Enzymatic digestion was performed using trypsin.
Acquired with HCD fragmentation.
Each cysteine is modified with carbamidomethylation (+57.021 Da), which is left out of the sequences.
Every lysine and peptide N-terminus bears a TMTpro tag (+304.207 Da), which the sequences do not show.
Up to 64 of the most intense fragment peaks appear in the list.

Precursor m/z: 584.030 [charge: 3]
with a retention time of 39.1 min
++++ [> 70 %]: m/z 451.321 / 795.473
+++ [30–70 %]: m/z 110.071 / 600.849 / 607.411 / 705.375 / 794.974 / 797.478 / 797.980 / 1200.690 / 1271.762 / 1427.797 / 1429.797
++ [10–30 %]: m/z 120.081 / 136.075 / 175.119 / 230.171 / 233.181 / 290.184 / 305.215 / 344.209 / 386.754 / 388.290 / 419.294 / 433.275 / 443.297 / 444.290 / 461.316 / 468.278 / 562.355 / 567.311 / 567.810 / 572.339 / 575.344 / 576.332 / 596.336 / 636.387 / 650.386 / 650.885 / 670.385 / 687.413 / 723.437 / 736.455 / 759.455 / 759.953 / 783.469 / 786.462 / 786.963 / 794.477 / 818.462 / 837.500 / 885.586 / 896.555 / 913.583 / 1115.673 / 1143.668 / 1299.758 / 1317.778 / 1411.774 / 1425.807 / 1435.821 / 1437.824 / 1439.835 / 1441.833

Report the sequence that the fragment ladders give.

Since the precursor at m/z 584.030 has charge 3+, its neutral mass is 1749.068 Da.

y ladder, starting at 19.018 for water plus a proton, read from the C-terminus:
y1 451.321: +432.303 = K(+304.21)
y ion 607.411: +156.090 = a mass that would fit R, or G + V
y ion 736.455: +129.044 = E
y ion 837.500: +101.045 = T
Remaining mass between the last y ion and MH+: 912.58 = a gap (residues unknown)

For the b series, read from the N-terminus and start from a proton (1.007):
b1 461.316: +460.309 = R with the terminal +304.21
b3 687.413: +226.097 = a mass that would fit E + P
b5 913.583: +226.170 = tentatively L/I + L/I
b7 1143.668: +230.085 = a mass that would fit E + T
b8 1200.690: +57.022 = G
b9 1299.758: +99.068 = V
Delta (MH+ - H2O - last b): 432.31 = K(+304.21)

These singly charged ions give only part of the sequence: R[226.097 Da][226.170 Da]TEGVK.

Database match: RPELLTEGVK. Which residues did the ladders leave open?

226.097: PE, 226.095 by calculation
226.170: LL, 226.168 by calculation
The whole peptide comes to 1749.065 Da, against 1749.068 measured.

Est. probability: 0.99
What each peak is: 451.321 y1; 607.411 y3; 736.455 y4; 837.500 y5; 461.316 b1; 687.413 b3; 344.209 b3²⁺; 913.583 b5; 1143.668 b7; 572.339 b7²⁺; 1200.690 b8; 600.849 b8²⁺; 1299.758 b9; 650.386 b9²⁺; 1271.762 y9-H2O; 636.387 y9-H2O²⁺; 670.385 b3-NH3; 783.469 b4-NH3; 896.555 b5-NH3; 885.586 a5; 1115.673 a7; 305.215 whole tag; 650.885 b9²⁺ isotope